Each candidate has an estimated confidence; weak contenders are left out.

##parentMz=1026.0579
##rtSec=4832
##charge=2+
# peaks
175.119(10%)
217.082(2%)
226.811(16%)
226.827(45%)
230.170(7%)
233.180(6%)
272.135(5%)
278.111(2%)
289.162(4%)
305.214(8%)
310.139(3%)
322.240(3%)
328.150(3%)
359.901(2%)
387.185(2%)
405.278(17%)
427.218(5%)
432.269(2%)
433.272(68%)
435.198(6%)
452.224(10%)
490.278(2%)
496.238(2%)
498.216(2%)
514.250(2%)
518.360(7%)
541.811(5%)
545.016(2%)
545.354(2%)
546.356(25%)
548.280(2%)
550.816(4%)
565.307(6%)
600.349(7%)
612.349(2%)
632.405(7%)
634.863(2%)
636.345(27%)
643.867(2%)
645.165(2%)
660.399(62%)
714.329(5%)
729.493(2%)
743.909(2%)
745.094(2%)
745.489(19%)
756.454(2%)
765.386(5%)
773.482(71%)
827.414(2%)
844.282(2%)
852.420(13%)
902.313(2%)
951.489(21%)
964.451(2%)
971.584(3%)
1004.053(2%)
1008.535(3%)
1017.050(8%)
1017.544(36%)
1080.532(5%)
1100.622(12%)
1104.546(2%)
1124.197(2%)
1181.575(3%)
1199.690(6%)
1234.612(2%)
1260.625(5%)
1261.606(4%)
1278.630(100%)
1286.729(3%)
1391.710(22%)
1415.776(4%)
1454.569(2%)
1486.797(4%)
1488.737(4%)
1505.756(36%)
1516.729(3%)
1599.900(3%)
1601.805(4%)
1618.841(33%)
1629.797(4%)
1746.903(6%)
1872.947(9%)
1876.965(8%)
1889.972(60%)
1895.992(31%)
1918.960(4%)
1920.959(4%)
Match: [TMTpro]-QINLPTEVSEAIYNR, confident, 99%
Chemical formula: C84[13C]7H148N22[15N]2O29; Precursor error: -0.3 ppm; Share of listed intensity explained: 72%; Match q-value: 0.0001; Stretches of unproven order: none
Peak assignments:
1278.630  y11
773.482  b4
433.272  b1
660.399  b3
1505.756  y13
1017.544  precursor-NH3^2
1618.841  y14
636.345  y5
546.356  b2
1391.710  y12
951.489  y8
745.489  a4
405.278  a1
852.420  y7
1100.622  b7
452.224  y3
175.119  y1
1017.050  precursor-H2O^2
305.214  tag ion
632.405  a3
518.360  a2
565.307  y4
1199.690  b8
435.198  y3-NH3
427.218  int. PTEV
765.386  y6
272.135  y2-NH3
1260.625  y11-H2O
1080.532  y9
1261.606  y11-NH3
1486.797  b11
289.162  y2
1415.776  b10
1488.737  y13-NH3
1601.805  y14-NH3
1181.575  y10
310.139  int. PTE-H2O
1599.900  b12
1286.729  b9
971.584  b6
328.150  int. PTE
548.280  y4-NH3
514.250  int. PTEVS
217.082  int. SE
756.454  b4-NH3
387.185  int. VSEA
278.111  int. YN

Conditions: Protein digestion was performed with trypsin. Spectra from Orbitrap Fusion Lumos.